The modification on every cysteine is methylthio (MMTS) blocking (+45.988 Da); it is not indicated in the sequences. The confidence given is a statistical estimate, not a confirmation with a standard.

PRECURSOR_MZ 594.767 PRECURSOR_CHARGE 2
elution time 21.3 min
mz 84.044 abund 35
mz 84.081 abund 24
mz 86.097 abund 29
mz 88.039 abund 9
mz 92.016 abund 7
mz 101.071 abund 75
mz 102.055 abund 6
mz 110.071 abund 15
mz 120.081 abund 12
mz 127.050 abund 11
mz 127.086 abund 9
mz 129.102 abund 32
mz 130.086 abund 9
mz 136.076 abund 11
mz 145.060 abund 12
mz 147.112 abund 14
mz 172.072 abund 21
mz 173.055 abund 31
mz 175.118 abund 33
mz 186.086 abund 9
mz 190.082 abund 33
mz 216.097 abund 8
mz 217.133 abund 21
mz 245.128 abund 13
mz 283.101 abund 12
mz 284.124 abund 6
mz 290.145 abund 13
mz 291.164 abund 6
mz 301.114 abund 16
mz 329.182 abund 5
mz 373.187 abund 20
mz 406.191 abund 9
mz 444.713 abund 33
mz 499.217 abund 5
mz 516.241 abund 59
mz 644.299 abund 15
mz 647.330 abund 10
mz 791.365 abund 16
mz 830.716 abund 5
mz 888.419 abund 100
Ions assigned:
175.12,y1+
290.15,y2+
516.24,y4+
644.30,y5+
791.37,y6+
888.42,y7+
444.71,y7++
173.06,b2+
301.11,b3+
499.22,y4-NH3+
283.10,b3-H2O+
88.04,a1+
145.06,a2+
186.09,internal-GQ
217.13,internal-PF-CO
245.13,internal-PF
373.19,internal-QPF
84.04,immonium E-H2O
101.07,immonium Q
102.06,immonium E
120.08,immonium F
Rank 1: DGQPFQPEDR (99%)
Explained intensity: 67%; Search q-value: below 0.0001; Precursor neutral mass: 1187.519 Da; Order taken from the database: D1-G2, P7-E8

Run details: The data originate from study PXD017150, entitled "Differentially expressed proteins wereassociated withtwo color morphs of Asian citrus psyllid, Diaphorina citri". Derived from Diaphorina citri. Whole psyllids cryoground, TCA/acetone precipitation, urea/TEAB resuspension, DTT reduction, MMTS alkylation, trypsin digestion, MCX SPE cleanup; LC-MS/MS on a Q Exactive. Digestion protease: trypsin. The measurements were made on Q Exactive.